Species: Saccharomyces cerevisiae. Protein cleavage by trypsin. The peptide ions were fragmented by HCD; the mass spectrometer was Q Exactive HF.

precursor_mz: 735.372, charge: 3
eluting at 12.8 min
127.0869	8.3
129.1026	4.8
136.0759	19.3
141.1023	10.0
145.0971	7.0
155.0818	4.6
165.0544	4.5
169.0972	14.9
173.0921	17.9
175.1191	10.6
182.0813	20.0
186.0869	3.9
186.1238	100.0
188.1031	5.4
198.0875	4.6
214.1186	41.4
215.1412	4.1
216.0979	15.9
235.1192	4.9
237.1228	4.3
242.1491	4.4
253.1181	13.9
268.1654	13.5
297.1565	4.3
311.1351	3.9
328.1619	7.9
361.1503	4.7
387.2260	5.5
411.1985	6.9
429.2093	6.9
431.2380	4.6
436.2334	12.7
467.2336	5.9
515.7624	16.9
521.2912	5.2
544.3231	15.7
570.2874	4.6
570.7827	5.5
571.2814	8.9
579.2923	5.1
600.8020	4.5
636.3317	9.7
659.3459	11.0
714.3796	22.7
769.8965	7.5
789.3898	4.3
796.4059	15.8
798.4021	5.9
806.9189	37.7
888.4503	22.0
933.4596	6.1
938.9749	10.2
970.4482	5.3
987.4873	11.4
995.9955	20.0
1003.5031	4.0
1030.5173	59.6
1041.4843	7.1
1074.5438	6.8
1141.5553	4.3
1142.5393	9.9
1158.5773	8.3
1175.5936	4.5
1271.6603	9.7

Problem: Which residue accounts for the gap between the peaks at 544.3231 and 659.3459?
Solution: Spacing 115.0228 -> aspartate (D), residue mass 115.0269.

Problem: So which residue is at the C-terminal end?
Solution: Arginine [R].

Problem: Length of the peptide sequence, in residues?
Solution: It has 19 residues.

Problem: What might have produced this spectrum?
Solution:
- NVNTYGQGVLQPHHDLQQR, probability 99%

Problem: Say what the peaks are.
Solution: imm(Y) at 136.0759; y1 at 175.1191; internal GQ at 186.0869; a2 at 186.1238; internal NT-CO at 188.1031; internal NT-H2O at 198.0875; b2 at 214.1186; internal NT at 216.0979; internal PH at 235.1192; internal LQ at 242.1491; b3-NH3 at 311.1351; b3 at 328.1619; b4-H2O at 411.1985; b4 at 429.2093; y3 at 431.2380; y7²⁺ at 467.2336; y8²⁺ at 515.7624; y4 at 544.3231; y9-H2O²⁺ at 570.7827; y9-NH3²⁺ at 571.2814; y10²⁺ at 636.3317; y5 at 659.3459; y12²⁺ at 714.3796; y13-NH3²⁺ at 769.8965; y6 at 796.4059; y14-NH3²⁺ at 798.4021; y14²⁺ at 806.9189; y15²⁺ at 888.4503; y16²⁺ at 938.9749; y17-NH3²⁺ at 987.4873; y17²⁺ at 995.9955; y8 at 1030.5173; y9-NH3 at 1141.5553; y9 at 1158.5773

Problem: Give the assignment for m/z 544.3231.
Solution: mz=544.3231; ion=y4; description=the last 4 residues (LQQR), charge 1+

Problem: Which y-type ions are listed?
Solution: y1, y3, y4, y5, y6, y7, y8, y9, y10, y12, y14, y15, y16 and y17.

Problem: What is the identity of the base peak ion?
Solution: m/z 186.1238: a2, the first 2 residues (NV), charge 1+, minus CO.

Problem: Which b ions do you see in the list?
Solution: b2, b3 and b4.